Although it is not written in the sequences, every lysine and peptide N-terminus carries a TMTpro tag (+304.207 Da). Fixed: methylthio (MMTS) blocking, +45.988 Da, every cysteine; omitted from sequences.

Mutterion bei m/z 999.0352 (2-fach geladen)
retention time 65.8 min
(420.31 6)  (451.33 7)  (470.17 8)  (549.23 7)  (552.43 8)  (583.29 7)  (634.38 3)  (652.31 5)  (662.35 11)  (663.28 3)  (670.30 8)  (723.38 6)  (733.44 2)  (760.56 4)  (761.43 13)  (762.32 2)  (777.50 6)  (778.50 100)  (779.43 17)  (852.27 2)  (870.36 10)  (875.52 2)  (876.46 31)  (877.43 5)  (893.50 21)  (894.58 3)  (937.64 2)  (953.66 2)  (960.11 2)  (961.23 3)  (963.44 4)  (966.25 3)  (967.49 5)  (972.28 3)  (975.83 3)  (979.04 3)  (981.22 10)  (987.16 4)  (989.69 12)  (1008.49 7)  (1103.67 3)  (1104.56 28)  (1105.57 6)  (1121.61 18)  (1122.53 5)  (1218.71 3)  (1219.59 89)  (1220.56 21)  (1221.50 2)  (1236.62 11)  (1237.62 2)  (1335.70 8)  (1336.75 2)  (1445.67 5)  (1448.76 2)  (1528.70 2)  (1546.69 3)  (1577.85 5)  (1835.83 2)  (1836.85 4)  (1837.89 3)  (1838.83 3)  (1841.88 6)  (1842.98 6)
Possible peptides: {"DEIVDIDDPETK": "firm, 99%"}
Mods: only the fixed ones | Chemical formula: C74[13C]14H143N15[15N]4O32 | Monoisotopic mass: 1996.0498 Da | Matched intensity: 80% | Protein's organism: Homo sapiens | Order not fixed by the main ion series: P9-E10
Ions assigned:
mz,ion
778.50,y4
1219.59,b8
876.46,b5
1104.56,b7
893.50,y5
1220.56,b8 isotope
1121.61,y7
779.43,y4 isotope
761.43,b4
989.69,b6
1236.62,y8
662.35,b3
552.43,y2
1335.70,y9
549.23,b2
451.33,y1
1008.49,y6
420.31,b1
1105.57,b7 isotope
1577.85,y11
1445.67,b10
877.43,b5 isotope
1122.53,y7 isotope
760.56,y4-H2O
1218.71,y8-H2O
894.58,y5 isotope
1546.69,b11
634.38,a3
663.28,b3 isotope
1103.67,y7-H2O
1336.75,y9 isotope
1528.70,b11-H2O
762.32,b4 isotope
875.52,y5-H2O
733.44,a4
1448.76,y10
1237.62,y8 isotope

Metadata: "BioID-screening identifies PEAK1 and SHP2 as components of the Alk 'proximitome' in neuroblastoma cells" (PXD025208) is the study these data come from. The sample is from Homo sapiens. Sample details: strain: neuroblastoma cell line expressing inducible ALK-BirA*; material: cells; extract: streptavidin pull-down of biotinylated proteins. Proteins were subjected to digestion with trypsin. MS2 spectra: CID, acquired on Orbitrap Fusion Lumos. Expect fragment mass errors of up to 0.5 m/z.